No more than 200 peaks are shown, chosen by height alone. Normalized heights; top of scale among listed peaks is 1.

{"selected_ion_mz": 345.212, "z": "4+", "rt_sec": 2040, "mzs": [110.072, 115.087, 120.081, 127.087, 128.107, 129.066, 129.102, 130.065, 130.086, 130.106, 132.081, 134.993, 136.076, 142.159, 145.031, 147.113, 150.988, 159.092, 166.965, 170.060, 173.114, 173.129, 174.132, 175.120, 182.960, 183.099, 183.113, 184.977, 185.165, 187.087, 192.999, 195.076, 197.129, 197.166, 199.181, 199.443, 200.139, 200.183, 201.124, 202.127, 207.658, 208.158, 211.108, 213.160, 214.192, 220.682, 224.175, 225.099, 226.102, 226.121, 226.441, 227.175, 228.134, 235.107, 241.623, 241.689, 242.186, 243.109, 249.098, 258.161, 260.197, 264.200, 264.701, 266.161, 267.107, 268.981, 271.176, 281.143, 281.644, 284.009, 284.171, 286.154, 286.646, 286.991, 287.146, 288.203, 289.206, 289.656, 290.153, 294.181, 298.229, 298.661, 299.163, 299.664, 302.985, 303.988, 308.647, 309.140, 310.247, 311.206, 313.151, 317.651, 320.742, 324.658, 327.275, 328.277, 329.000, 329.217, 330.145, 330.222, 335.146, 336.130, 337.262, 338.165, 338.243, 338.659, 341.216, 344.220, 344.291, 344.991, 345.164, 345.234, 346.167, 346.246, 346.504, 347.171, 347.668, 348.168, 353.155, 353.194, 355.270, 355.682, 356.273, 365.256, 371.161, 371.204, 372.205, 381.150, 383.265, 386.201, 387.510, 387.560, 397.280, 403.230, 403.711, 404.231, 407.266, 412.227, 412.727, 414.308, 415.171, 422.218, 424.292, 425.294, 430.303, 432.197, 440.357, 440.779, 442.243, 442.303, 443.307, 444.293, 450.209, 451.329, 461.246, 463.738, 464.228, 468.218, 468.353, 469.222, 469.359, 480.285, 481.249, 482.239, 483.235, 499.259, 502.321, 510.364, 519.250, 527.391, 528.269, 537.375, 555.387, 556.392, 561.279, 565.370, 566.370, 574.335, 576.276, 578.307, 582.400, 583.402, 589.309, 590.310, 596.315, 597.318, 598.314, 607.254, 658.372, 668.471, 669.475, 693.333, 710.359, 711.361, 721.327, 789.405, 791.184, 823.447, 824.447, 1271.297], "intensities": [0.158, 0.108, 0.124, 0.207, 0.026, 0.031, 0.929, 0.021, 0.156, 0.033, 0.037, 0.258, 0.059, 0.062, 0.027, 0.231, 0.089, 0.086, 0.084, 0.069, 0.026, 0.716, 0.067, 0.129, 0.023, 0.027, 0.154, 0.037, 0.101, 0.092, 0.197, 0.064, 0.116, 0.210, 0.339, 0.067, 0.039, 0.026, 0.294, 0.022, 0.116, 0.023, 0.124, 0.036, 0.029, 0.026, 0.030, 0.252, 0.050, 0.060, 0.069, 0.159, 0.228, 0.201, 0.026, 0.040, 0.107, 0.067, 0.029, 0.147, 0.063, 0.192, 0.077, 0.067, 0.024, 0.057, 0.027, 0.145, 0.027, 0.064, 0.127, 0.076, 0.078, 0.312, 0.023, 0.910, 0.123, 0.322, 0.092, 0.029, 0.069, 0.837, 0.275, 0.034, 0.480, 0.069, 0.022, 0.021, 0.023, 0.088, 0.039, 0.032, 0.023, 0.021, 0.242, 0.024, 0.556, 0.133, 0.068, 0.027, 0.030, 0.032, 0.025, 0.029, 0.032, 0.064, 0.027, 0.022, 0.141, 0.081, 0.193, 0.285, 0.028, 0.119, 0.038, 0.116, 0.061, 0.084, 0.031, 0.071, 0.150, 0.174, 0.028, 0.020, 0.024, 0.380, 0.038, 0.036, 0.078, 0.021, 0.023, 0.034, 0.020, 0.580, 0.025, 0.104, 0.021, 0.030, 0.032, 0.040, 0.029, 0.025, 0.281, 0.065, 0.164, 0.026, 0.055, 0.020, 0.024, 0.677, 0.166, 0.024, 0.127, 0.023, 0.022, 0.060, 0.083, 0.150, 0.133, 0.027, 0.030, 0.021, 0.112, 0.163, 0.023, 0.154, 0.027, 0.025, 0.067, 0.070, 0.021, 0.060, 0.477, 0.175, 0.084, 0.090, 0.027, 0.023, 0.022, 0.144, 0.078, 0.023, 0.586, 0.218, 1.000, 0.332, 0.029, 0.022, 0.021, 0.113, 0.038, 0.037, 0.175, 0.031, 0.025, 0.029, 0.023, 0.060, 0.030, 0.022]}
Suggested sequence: SLKILLNPQSHK
Match confidence: 99%
Matched intensity: 50%; Cleavages seen: 10 of 11; Protein: Ceramide kinase-like protein (CERKL, Q49MI3); Residues: 168-179; Observed mass: 1376.819 Da
Fragment matches:
147.113,y1
284.171,y2
371.204,y3
499.259,y4
596.315,y5
298.661,y5 2+
199.443,y5 3+
710.359,y6
355.682,y6 2+
823.447,y7
412.227,y7 2+
201.124,b2
329.217,b3
442.303,b4
555.387,b5
668.471,b6
129.102,y1-H2O
130.086,y1-NH3
266.161,y2-H2O
353.194,y3-H2O
481.249,y4-H2O
482.239,y4-NH3
241.623,y4-NH3 2+
578.307,y5-H2O
289.656,y5-H2O 2+
693.333,y6-NH3
347.171,y6-NH3 2+
403.711,y7-NH3 2+
183.113,b2-H2O
311.206,b3-H2O
424.292,b4-H2O
537.375,b5-H2O
173.129,a2
414.308,a4
527.391,a5
199.181,internal IL-CO
200.139,internal LN-CO
214.192,internal LK-CO
225.099,internal SH
226.121,internal PQ
227.175,internal IL
228.134,internal LN
242.186,internal LK
313.151,internal PQS
335.146,internal QSH-H2O
341.216,internal LLN
353.155,internal QSH
355.270,internal LKI
450.209,internal PQSH
468.353,internal LKIL
110.072,immonium H
130.106,y1-H2O isotope
174.132,a2 isotope
200.183,internal IL-CO isotope
202.127,b2 isotope
226.102,internal SH isotope
299.163,y5 2+ isotope
299.664,y5 2+ 2nd isotope
330.222,b3 isotope
356.273,internal LKI isotope
372.205,y3 isotope
425.294,b4-H2O isotope
443.307,b4 isotope
469.359,internal LKIL isotope
556.392,b5 isotope
597.318,y5 isotope
669.475,b6 isotope
711.361,y6 isotope
824.447,y7 isotope

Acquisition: Sample source (organism): Homo sapiens. Digest: trypsin. Fragmentation used: HCD.